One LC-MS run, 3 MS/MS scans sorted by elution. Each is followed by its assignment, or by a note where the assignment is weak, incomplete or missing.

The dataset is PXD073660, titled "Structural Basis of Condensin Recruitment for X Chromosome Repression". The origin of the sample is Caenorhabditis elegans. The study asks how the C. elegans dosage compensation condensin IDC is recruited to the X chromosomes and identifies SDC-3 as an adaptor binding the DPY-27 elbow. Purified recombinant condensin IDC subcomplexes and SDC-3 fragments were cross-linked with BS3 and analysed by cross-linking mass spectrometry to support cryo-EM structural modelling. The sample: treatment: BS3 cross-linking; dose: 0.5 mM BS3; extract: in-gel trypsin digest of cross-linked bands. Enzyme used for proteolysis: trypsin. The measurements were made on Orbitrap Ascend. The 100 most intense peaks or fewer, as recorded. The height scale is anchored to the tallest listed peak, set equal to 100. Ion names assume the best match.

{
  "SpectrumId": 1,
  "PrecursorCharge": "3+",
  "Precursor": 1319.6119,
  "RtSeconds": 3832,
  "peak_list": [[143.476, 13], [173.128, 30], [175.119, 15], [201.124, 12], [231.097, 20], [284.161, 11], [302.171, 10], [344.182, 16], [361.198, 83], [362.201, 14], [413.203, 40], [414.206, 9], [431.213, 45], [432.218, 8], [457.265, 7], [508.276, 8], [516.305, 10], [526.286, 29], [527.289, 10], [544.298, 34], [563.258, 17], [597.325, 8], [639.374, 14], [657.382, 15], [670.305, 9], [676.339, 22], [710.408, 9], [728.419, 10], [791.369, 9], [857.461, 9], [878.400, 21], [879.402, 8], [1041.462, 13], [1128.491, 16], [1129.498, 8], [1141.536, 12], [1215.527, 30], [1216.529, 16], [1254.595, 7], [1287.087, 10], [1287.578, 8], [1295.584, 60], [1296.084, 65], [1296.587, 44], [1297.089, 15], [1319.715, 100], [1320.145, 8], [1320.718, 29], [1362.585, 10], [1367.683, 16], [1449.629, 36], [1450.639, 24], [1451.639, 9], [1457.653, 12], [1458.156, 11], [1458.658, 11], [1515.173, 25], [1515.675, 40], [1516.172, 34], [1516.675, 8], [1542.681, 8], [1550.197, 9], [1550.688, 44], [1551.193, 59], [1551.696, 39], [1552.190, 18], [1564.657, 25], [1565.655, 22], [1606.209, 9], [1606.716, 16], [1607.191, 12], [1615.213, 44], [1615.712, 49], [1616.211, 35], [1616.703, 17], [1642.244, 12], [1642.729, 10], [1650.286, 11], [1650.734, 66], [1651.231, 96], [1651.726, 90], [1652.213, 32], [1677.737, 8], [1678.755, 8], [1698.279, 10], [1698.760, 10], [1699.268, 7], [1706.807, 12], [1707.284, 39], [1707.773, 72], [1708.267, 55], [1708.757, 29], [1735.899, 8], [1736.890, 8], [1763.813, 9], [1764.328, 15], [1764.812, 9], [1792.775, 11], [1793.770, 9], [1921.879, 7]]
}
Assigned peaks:
  173.128 a2
  175.119 y1
  201.124 b2
  231.097 TE internal
  284.161 b3-18
  302.171 b3
  344.182 ITE internal
  361.198 y2
  362.201 y2 iso1
  413.203 b4-18
  414.206 b4-18 iso1
  431.213 b4
  432.218 b4 iso1
  457.265 ITEI internal
  516.305 a5
  526.286 b5-18
  527.289 b5-18 iso1
  544.298 b5
  563.258 y4
  639.374 b6-18
  657.382 b6
  670.305 PSEQID internal
  676.339 y5
  710.408 b7-18
  728.419 b7
  791.369 y6
  857.461 b8
  878.400 y7
  879.402 y7 iso1
  1041.462 y8
  1128.491 y9
  1129.498 y9 iso1
  1215.527 y10
  1216.529 y10 iso1
  1254.595 b12
  1295.584 y22^2+
  1296.084 y22^2+ iso1
  1296.587 y22^2+ iso2
  1297.089 y22^2+ iso3
  1362.585 y11
  1367.683 b13
  1449.629 y12
  1450.639 y12 iso1
  1451.639 y12 iso2
  1457.653 y25^2+
  1458.156 y25^2+ iso1
  1458.658 y25^2+ iso2
  1515.173 y26^2+
  1515.675 y26^2+ iso1
  1516.172 y26^2+ iso2
  1516.675 y26^2+ iso3
  1550.688 y27^2+
  1551.193 y27^2+ iso1
  1551.696 y27^2+ iso2
  1552.190 y27^2+ iso3
  1564.657 y13
  1565.655 y13 iso1
  1606.209 y28-18^2+
  1606.716 y28-18^2+ iso1
  1615.213 y28^2+
  1615.712 y28^2+ iso1
  1616.211 y28^2+ iso2
  1616.703 y28^2+ iso3
  1650.734 y29^2+
  1651.231 y29^2+ iso1
  1651.726 y29^2+ iso2
  1677.737 y14
  1678.755 y14 iso1
  1698.279 y30-18^2+
  1707.284 y30^2+
  1707.773 y30^2+ iso1
  1708.267 y30^2+ iso2
  1708.757 y30^2+ iso3
  1763.813 y31^2+
  1764.328 y31^2+ iso1
  1792.775 y15
  1793.770 y15 iso1
Putative peptide: SITEIIAEADN[Ammonia-loss]NIPSEQIDKDIDSFSSYSDISDWR (35%); else SITEIIAEADNN[Ammonia-loss]IPSEQIDKDIDSFSSYSDISDWR (35%)
These differ only in where the modification sits.

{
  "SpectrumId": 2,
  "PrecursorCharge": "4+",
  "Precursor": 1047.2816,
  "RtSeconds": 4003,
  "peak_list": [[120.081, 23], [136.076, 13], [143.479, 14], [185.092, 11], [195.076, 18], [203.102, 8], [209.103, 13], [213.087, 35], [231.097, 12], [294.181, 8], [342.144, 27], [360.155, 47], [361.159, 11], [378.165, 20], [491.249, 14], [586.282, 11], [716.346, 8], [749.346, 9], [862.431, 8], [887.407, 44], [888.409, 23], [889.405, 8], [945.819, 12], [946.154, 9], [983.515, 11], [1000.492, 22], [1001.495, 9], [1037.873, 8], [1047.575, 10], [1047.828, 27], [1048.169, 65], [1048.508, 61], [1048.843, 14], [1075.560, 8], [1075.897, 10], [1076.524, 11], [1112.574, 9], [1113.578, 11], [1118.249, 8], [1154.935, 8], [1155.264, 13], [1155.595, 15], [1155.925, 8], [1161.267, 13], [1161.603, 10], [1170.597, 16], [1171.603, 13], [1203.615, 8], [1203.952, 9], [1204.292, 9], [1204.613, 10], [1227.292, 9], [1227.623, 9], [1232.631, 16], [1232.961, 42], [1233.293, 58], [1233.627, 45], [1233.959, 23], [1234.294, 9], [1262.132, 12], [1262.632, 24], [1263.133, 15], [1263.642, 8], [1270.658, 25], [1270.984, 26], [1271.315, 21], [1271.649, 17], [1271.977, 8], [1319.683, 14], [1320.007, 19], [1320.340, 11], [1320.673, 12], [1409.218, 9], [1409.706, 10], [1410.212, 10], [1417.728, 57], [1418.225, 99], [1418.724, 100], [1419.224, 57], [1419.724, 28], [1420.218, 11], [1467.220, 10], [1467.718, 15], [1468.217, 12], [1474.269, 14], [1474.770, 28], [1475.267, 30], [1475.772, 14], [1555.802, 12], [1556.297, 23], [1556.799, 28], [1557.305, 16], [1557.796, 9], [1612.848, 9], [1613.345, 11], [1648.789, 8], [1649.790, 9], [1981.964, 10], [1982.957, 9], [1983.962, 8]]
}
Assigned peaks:
  120.081 imm F
  136.076 imm Y
  203.102 a2
  213.087 b2-18
  231.097 b2
  294.181 y2
  360.155 b3-18
  361.159 b3-18 iso1
  378.165 b3
  491.249 b4
  716.346 y6
  887.407 y8
  888.409 y8 iso1
  889.405 y8 iso2
  1000.492 y9
  1001.495 y9 iso1
  1076.524 b9
  1112.574 y20^2+
  1113.578 y10
  1170.597 y11
  1171.603 y11 iso1
  1203.615 y32^3+
  1203.952 y32^3+ iso1
  1204.292 y32^3+ iso2
  1232.631 y33^3+
  1232.961 y33^3+ iso1
  1233.293 y33^3+ iso2
  1233.627 y33^3+ iso3
  1262.132 y23^2+
  1262.632 y23^2+ iso1
  1263.133 y23^2+ iso2
  1263.642 y23^2+ iso3
  1409.218 y26-17^2+
  1417.728 y26^2+
  1418.225 y26^2+ iso1
  1418.724 y26^2+ iso2
  1419.224 y26^2+ iso3
  1474.269 y27^2+
  1474.770 y27^2+ iso1
  1475.267 y27^2+ iso2
  1475.772 y27^2+ iso3
  1555.802 y28^2+
  1556.297 y28^2+ iso1
  1556.799 y28^2+ iso2
  1557.305 y28^2+ iso3
  1648.789 y15
  1649.790 y15 iso1
  1981.964 y18
  1982.957 y18 iso1
  1983.962 y18 iso2
Putative peptide: [Acetyl]-STFLSEQQLYLPTLGIENKPHVAFEMGLLGNSGMFFK (85%)
PTMs: acetylation on the N-terminus; Calculated mass: 4185.0955 Da; Species: Caenorhabditis elegans

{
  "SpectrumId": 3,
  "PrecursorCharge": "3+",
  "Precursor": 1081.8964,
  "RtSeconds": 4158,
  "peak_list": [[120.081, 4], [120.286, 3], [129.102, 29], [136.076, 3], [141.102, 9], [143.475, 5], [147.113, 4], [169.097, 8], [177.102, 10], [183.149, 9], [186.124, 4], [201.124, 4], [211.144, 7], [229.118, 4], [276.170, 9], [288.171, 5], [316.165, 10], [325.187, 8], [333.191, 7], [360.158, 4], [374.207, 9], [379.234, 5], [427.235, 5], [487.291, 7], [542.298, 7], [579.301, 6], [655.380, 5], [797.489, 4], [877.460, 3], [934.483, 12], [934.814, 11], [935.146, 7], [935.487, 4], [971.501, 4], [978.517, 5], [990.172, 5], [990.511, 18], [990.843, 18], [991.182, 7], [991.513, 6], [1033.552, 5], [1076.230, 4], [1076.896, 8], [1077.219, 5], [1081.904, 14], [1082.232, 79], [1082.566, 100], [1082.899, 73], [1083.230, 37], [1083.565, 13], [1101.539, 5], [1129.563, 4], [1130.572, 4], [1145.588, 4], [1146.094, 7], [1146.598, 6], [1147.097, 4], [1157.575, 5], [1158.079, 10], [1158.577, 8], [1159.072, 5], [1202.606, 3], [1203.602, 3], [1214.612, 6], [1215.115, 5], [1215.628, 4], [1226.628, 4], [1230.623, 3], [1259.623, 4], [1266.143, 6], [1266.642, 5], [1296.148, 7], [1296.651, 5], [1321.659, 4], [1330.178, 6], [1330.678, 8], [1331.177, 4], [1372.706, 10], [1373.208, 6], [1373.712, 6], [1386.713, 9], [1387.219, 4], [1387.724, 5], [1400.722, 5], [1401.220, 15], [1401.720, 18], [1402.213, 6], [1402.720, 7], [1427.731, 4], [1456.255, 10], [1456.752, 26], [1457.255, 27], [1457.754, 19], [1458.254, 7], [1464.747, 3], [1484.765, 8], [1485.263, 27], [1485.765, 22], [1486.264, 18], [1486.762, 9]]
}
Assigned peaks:
  120.081 imm F
  129.102 y1-18
  136.076 imm Y
  147.113 y1
  276.170 b2
  374.207 y3-17
  427.235 b4-17
  579.301 y5
  877.460 y8
  978.517 y9
  990.172 y27^3+
  1076.230 parent-17^3+
  1081.904 parent^3+
  1157.575 y21^2+
  1158.079 y21^2+ iso1
  1158.577 y21^2+ iso2
  1159.072 y21^2+ iso3
  1202.606 y11
  1203.602 y11 iso1
  1400.722 y25^2+
  1401.220 y25^2+ iso1
  1401.720 y25^2+ iso2
  1402.213 y25^2+ iso3
  1427.731 y26-17^2+
  1484.765 y27^2+
Putative peptide: FKPAPLYILD[Carbamidomethyl]EVDAALDLSHTANIGMMIK (25%); else FKPAPLYILDE[Carbamidomethyl]VDAALDLSHTANIGMMIK (20%); else FKPAPLYILDEVDAALDLSH[Carbamidomethyl]TANIGMMIK (15%); else FKPAPLYILDEVD[Carbamidomethyl]AALDLSHTANIGMMIK (10%)
These differ only in where the modification sits.